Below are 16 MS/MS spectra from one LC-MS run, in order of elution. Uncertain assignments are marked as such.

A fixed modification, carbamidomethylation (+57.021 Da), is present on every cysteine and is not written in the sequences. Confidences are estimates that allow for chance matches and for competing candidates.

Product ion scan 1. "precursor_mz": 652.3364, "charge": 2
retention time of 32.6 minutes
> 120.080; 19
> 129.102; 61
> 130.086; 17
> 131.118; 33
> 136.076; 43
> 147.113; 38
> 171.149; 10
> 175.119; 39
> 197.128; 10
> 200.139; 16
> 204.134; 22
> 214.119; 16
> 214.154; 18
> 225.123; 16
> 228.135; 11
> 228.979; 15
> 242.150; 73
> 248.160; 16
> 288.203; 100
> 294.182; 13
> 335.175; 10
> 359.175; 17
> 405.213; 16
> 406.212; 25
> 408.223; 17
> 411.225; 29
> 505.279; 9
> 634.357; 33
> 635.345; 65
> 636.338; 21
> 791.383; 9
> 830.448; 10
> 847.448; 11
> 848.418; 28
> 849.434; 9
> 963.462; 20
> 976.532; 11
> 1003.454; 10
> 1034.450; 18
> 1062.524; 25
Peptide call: IQVDGNTAVAMGK (0.99)
Assignments:
| m/z | ion |
|---|---|
| 129.10 | y1-H2O |
| 130.09 | y1-NH3 |
| 147.11 | y1 |
| 204.13 | y2 |
| 214.15 | a2 |
| 225.12 | b2-NH3 |
| 242.15 | b2 |
| 335.18 | y3 |
| 359.18 | int VAMG |
| 406.21 | y4 |
| 505.28 | y5 |
| 963.46 | y10 |
| 1062.52 | y11 |

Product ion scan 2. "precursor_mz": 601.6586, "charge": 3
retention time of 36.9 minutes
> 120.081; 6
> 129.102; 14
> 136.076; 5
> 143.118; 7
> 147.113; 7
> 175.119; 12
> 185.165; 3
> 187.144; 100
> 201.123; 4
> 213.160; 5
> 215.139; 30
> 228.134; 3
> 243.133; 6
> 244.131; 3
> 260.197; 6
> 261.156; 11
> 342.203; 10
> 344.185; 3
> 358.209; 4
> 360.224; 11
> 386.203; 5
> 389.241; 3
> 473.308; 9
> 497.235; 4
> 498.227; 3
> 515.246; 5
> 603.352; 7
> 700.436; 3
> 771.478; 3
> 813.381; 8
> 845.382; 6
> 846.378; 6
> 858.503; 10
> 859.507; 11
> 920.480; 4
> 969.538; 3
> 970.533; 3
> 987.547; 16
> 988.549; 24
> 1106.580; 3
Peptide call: AGAEVIGVSVDSVSTQKR (0.60) or something unlisted (0.40)
Assignments:
| m/z | ion |
|---|---|
| 175.12 | y1 |
| 920.48 | y8 |
| 1106.58 | y10 |
Likely co-fragmented peptide: TLESANIIVNK/2 at m/z 601.34, with y1 147.11, b2 215.14, y2 261.16, b3 344.19, y3 360.22, y4 473.31, y6 700.44, y7 771.48, y8 858.50, y9 987.55

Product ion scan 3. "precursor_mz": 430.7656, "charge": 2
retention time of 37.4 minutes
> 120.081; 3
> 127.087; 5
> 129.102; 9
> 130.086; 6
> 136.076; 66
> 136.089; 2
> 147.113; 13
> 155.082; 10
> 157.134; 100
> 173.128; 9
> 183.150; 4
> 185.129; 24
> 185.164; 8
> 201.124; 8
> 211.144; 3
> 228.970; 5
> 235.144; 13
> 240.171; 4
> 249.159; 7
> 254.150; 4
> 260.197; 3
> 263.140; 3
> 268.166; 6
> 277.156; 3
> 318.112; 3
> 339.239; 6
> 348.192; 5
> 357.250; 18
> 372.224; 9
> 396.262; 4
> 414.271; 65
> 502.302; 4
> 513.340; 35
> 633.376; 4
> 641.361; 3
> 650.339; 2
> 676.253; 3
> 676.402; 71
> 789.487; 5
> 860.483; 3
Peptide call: ALYVGPLK (0.99)
Assignments:
| m/z | ion |
|---|---|
| 127.09 | int GP-CO |
| 129.10 | y1-H2O |
| 130.09 | y1-NH3 |
| 136.08 | Y immonium |
| 147.11 | y1 |
| 155.08 | int GP |
| 157.13 | a2 |
| 183.15 | int PL-CO |
| 185.13 | b2 |
| 211.14 | int PL |
| 235.14 | int YV-CO |
| 249.16 | int LY-CO |
| 254.15 | int VGP |
| 260.20 | y2 |
| 263.14 | int YV |
| 268.17 | int GPL |
| 277.16 | int LY |
| 339.24 | y3-H2O |
| 348.19 | b3 |
| 357.25 | y3 |
| 396.26 | y4-H2O |
| 414.27 | y4 |
| 513.34 | y5 |
| 676.40 | y6 |
| 789.49 | y7 |

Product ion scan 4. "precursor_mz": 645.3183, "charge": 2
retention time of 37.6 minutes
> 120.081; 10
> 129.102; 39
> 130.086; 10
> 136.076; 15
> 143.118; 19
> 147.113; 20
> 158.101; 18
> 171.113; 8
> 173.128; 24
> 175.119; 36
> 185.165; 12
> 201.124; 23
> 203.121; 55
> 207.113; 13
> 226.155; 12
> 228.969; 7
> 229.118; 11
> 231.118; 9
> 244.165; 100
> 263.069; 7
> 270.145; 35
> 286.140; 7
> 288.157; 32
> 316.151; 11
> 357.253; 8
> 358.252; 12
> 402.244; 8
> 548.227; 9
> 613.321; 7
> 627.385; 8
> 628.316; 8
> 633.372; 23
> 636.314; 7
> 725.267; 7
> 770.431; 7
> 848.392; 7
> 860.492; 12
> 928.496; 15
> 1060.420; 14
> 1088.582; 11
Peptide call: M[Oxidation]DVSAHPFTIR (0.90)
Assignments:
| m/z | ion |
|---|---|
| 120.08 | F immonium |
| 175.12 | y1 |
| 263.07 | b2 |
| 613.32 | prec-CH4SO²⁺ |
| 633.37 | y5 |
| 636.31 | prec-H2O²⁺ |
| 770.43 | y6 |
| 928.50 | y8 |

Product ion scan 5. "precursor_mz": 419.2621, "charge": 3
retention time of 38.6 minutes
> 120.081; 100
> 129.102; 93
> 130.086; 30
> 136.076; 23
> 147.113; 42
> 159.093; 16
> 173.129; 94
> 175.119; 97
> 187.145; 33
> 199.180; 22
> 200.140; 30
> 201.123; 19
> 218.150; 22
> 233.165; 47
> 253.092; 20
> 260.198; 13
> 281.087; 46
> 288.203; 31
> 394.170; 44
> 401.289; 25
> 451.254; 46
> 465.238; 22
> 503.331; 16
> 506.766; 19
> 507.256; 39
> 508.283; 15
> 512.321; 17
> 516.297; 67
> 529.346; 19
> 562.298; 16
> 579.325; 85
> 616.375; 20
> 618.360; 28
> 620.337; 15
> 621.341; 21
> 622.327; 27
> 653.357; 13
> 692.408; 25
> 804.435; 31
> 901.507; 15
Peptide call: LLKGEVSQLLR (0.99)
Assignments:
| m/z | ion |
|---|---|
| 175.12 | y1 |
| 199.18 | a2 |
| 288.20 | y2 |
| 401.29 | y3 |
| 451.25 | y8²⁺ |
| 512.32 | y4-NH3 |
| 529.35 | y4 |
| 616.38 | y5 |
| 901.51 | y8 |

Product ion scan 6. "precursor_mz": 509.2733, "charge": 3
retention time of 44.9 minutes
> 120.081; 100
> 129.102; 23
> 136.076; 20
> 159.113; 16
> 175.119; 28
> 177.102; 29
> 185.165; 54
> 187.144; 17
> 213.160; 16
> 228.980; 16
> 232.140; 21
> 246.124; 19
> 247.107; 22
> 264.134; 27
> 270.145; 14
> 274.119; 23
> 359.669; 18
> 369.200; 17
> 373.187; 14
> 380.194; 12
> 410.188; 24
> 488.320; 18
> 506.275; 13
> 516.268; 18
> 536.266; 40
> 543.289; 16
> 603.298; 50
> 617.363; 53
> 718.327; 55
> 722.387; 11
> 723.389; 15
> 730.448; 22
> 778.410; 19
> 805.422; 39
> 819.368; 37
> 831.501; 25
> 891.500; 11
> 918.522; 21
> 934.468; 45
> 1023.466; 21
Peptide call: IVEIHEGEISMLR (0.99)
Assignments:
| m/z | ion |
|---|---|
| 175.12 | y1 |
| 185.17 | a2 |
| 213.16 | b2 |
| 380.19 | int EIH |
| 506.28 | y4 |
| 536.27 | y9²⁺ |
| 778.41 | b7 |
| 805.42 | y7 |
| 934.47 | y8 |

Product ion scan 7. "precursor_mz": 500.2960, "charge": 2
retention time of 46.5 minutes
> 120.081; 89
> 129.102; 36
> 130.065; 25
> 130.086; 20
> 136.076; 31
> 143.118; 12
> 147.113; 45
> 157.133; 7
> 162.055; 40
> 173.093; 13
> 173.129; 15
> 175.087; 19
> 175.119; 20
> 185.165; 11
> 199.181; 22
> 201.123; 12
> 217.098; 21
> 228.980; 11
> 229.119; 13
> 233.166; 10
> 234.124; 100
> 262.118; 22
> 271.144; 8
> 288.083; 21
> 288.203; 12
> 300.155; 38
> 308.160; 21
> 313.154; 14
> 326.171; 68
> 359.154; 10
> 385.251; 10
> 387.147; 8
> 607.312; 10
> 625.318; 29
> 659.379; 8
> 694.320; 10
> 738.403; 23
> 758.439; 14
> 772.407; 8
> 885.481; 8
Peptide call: IQVLEELR (0.90)
Assignments:
| m/z | ion |
|---|---|
| 175.12 | y1 |
| 288.20 | y2 |
| 659.38 | y5 |
| 758.44 | y6 |

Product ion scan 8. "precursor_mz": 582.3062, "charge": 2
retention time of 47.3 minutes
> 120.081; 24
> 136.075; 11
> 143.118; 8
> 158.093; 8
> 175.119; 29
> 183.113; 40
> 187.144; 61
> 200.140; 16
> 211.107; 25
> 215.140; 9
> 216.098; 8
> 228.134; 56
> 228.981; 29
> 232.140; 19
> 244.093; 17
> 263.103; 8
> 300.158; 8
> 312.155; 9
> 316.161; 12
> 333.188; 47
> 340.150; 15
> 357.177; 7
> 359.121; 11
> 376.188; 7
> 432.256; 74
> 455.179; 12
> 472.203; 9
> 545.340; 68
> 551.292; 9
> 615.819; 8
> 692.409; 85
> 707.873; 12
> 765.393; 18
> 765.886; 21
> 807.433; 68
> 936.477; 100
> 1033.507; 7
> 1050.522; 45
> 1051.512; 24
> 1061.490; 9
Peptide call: LNEDFLVTGR (0.99)
Assignments:
| m/z | ion |
|---|---|
| 120.08 | F immonium |
| 158.09 | y1-NH3 |
| 175.12 | y1 |
| 200.14 | a2 |
| 211.11 | b2-NH3 |
| 216.10 | int NE-CO |
| 228.13 | b2 |
| 232.14 | y2 |
| 244.09 | int NE |
| 263.10 | int DF |
| 316.16 | y3-NH3 |
| 333.19 | y3 |
| 340.15 | b3-NH3 |
| 357.18 | b3 |
| 359.12 | int NED |
| 376.19 | int DFL |
| 432.26 | y4 |
| 455.18 | b4-NH3 |
| 472.20 | b4 |
| 545.34 | y5 |
| 692.41 | y6 |
| 807.43 | y7 |
| 936.48 | y8 |
| 1050.52 | y9 |

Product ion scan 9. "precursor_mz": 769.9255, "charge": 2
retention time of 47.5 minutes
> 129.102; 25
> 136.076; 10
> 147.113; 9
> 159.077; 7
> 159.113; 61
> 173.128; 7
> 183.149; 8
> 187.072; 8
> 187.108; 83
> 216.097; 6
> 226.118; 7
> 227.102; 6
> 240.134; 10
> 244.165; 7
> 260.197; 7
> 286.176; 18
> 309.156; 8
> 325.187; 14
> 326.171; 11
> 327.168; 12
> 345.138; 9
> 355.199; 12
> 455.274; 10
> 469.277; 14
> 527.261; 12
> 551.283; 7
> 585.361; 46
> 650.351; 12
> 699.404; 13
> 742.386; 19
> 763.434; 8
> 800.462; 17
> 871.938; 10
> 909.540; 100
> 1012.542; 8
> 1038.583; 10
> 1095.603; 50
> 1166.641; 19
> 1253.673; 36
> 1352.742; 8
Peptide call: SVVSAGEPLNPEVIK (0.99)
Assignments:
| m/z | ion |
|---|---|
| 129.10 | y1-H2O |
| 147.11 | y1 |
| 159.08 | int SA |
| 159.11 | a2 |
| 187.07 | int GE |
| 187.11 | b2 |
| 216.10 | int SAG |
| 227.10 | int EP |
| 260.20 | y2 |
| 286.18 | b3 |
| 325.19 | int PLN |
| 326.17 | int PEV |
| 345.14 | int SAGE |
| 355.20 | b4-H2O |
| 455.27 | y8²⁺ |
| 551.28 | int PLNPE |
| 585.36 | y5 |
| 650.35 | int PLNPEV |
| 699.40 | y6 |
| 909.54 | y8 |
| 1038.58 | y9 |
| 1095.60 | y10 |
| 1166.64 | y11 |
| 1253.67 | y12 |
| 1352.74 | y13 |

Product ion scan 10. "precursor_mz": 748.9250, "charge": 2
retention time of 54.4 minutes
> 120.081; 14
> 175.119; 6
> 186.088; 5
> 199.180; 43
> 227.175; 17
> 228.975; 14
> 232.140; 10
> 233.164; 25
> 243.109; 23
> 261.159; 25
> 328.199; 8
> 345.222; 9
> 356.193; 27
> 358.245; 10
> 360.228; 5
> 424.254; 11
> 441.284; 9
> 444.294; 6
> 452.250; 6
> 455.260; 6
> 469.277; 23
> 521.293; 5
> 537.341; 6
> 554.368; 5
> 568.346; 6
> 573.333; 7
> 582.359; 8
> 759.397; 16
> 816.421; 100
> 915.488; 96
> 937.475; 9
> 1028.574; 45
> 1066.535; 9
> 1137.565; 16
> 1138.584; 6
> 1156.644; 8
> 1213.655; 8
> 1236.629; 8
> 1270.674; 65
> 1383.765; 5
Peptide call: ILGGQIVGGEEVLGR (0.99)
Assignments:
| m/z | ion |
|---|---|
| 175.12 | y1 |
| 186.09 | int GQ |
| 199.18 | a2 |
| 227.18 | b2 |
| 232.14 | y2 |
| 243.11 | int GGQ |
| 328.20 | y3-NH3 |
| 345.22 | y3 |
| 356.19 | int LGGQ |
| 441.28 | a5 |
| 444.29 | y4 |
| 452.25 | b5-NH3 |
| 469.28 | b5 |
| 554.37 | a6 |
| 573.33 | y5 |
| 582.36 | b6 |
| 759.40 | y7 |
| 816.42 | y8 |
| 915.49 | y9 |
| 1028.57 | y10 |
| 1156.64 | y11 |
| 1213.66 | y12 |
| 1270.67 | y13 |
| 1383.77 | y14 |
Likely co-fragmented peptide: LFVAESDTLSSLSK/2 at m/z 748.90, with b2 261.16, b3 360.23, y5 521.29, y11 1137.57, y12 1236.63

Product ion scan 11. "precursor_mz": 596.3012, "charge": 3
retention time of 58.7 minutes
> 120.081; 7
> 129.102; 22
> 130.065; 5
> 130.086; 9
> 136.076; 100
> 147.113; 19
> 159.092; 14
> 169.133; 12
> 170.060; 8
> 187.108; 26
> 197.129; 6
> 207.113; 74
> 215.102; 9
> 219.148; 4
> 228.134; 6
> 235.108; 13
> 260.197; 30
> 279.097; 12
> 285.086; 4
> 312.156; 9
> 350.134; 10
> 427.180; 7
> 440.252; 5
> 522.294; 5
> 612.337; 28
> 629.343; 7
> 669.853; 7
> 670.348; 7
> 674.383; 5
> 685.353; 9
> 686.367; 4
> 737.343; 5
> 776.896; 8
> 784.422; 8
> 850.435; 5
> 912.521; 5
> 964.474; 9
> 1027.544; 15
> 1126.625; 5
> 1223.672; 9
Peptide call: WDDIGGLNEIKEELR (0.60) or something unlisted (0.40)
Assignments:
| m/z | ion |
|---|---|
| 159.09 | W immonium |
| 629.34 | y11²⁺ |
| 674.38 | y5 |
| 1126.63 | y9-NH3 |

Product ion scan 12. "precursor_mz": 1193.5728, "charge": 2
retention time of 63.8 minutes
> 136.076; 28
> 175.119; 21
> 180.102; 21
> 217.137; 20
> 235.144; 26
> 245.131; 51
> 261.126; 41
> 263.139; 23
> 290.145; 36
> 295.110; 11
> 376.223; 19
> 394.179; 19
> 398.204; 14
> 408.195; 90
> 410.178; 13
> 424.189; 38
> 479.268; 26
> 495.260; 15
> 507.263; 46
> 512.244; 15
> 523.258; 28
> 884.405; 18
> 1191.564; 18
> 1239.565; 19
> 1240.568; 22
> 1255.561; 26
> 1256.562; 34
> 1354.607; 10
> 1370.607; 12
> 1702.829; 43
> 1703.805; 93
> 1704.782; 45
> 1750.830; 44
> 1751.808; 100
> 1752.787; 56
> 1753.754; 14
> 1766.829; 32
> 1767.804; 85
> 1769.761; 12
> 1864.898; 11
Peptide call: LM[Oxidation]YVIPTAQNPAGTTMYLDDR (0.75) or LMYVIPTAQNPAGTTM[Oxidation]YLDDR (0.15)
Too few site-determining ions to place the modification firmly.
Assignments, assuming the first:
| m/z | ion |
|---|---|
| 136.08 | Y immonium |
| 175.12 | y1 |
| 261.13 | b2 |
| 290.15 | y2 |
| 424.19 | b3 |
| 495.26 | a4 |
| 523.26 | b4 |
| 1239.57 | y11 |
| 1240.57 | y11 M+1 |

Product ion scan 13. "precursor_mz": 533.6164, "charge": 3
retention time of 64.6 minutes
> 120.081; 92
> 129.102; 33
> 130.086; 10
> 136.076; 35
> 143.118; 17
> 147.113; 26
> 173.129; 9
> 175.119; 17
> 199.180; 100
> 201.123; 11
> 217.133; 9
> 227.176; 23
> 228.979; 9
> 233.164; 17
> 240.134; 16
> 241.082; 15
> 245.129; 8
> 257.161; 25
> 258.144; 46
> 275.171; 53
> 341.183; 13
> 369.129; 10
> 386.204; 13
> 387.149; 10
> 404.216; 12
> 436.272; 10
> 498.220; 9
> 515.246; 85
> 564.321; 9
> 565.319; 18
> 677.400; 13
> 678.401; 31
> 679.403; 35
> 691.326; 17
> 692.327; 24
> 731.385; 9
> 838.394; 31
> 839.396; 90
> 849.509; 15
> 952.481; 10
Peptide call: LSYFPFLAGFHATK (0.60) or something unlisted (0.40)
Assignments:
| m/z | ion |
|---|---|
| 120.08 | F immonium |
| 129.10 | y1-H2O |
| 130.09 | y1-NH3 |
| 136.08 | Y immonium |
| 147.11 | y1 |
| 173.13 | a2 |
| 201.12 | b2 |
| 731.39 | y7 |

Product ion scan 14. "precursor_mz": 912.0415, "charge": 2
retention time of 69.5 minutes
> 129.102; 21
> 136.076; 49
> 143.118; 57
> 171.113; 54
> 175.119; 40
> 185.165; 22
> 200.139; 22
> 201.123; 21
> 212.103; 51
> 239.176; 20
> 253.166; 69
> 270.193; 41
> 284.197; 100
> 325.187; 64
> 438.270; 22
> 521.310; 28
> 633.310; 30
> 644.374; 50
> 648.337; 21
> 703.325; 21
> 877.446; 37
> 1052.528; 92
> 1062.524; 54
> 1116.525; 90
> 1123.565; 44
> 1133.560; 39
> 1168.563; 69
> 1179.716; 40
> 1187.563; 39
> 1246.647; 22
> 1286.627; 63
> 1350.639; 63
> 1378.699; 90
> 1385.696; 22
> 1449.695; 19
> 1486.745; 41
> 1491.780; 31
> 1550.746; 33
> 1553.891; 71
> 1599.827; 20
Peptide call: LRPLVVVLSSDLLGGER (0.60) or something unlisted (0.40)
Assignments:
| m/z | ion |
|---|---|
| 175.12 | y1 |
| 253.17 | b2-NH3 |
| 270.19 | b2 |
| 644.37 | y6 |
| 1179.72 | b11 |
| 1553.89 | y15 |

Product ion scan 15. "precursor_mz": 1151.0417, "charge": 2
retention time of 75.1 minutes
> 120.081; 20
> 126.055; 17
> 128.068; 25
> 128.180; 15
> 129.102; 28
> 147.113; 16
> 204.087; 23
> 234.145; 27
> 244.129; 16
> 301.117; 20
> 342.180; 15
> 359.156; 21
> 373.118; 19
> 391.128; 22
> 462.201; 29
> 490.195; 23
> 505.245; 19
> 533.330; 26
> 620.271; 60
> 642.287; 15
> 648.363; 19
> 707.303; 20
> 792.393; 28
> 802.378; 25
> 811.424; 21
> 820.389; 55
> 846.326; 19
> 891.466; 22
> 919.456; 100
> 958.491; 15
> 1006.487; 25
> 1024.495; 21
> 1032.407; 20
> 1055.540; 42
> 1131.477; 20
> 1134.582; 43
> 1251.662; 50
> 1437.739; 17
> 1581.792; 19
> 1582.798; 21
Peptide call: MDSGVTEGSWVPPFYDSLVSK (0.98)
Assignments:
| m/z | ion |
|---|---|
| 120.08 | F immonium |
| 129.10 | y1-H2O |
| 147.11 | y1 |
| 234.15 | y2 |
| 244.13 | int SGV |
| 342.18 | int PPF |
| 359.16 | int DSGV |
| 373.12 | b4-H2O |
| 391.13 | b4 |
| 462.20 | a5 |
| 490.20 | b5 |
| 505.25 | int PPFY |
| 533.33 | y5 |
| 620.27 | int PPFYD |
| 648.36 | y6 |
| 707.30 | int PPFYDS |
| 811.42 | y7 |
| 846.33 | b9-H2O |
| 958.49 | y8 |
| 1032.41 | b10-H2O |
| 1055.54 | y9 |
| 1131.48 | b11-H2O |
| 1134.58 | y10-H2O |
| 1251.66 | y11 |
| 1437.74 | y12 |
| 1581.79 | y14 |
| 1582.80 | y14 M+1 |

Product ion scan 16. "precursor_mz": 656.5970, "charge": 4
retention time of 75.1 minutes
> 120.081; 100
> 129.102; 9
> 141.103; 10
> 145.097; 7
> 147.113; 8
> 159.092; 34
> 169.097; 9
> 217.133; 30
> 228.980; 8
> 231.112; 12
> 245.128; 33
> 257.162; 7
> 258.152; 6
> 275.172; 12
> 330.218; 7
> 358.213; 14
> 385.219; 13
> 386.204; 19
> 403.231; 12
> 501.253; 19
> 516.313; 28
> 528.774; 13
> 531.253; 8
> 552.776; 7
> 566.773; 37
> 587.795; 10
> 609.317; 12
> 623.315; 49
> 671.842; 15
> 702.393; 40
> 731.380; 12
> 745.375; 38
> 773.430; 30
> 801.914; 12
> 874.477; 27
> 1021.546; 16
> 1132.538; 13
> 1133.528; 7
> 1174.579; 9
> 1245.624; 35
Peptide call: APSLGMHIGHMIPFIFTAWLQQK (0.99)
Assignments:
| m/z | ion |
|---|---|
| 120.08 | F immonium |
| 129.10 | y1-H2O |
| 141.10 | a2 |
| 147.11 | y1 |
| 159.09 | W immonium |
| 169.10 | b2 |
| 217.13 | int PF-CO |
| 245.13 | int PF |
| 257.16 | y2-H2O |
| 275.17 | y2 |
| 358.21 | int IPF |
| 385.22 | y3-H2O |
| 386.20 | y3-NH3 |
| 403.23 | y3 |
| 501.25 | b10²⁺ |
| 516.31 | y4 |
| 566.77 | b11²⁺ |
| 623.32 | b12²⁺ |
| 671.84 | b13²⁺ |
| 702.39 | y5 |
| 745.38 | b14²⁺ |
| 773.43 | y6 |
| 801.91 | b15²⁺ |
| 874.48 | y7 |
| 1021.55 | y8 |
| 1132.54 | b11 |
| 1245.62 | b12 |

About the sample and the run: The sample: organism: Metallosphaera javensis; material: whole cells; treatment: none (host monoculture). Digestion: trypsin. Mass spectrometer: Orbitrap Exploris 480. Fragmentation method: HCD.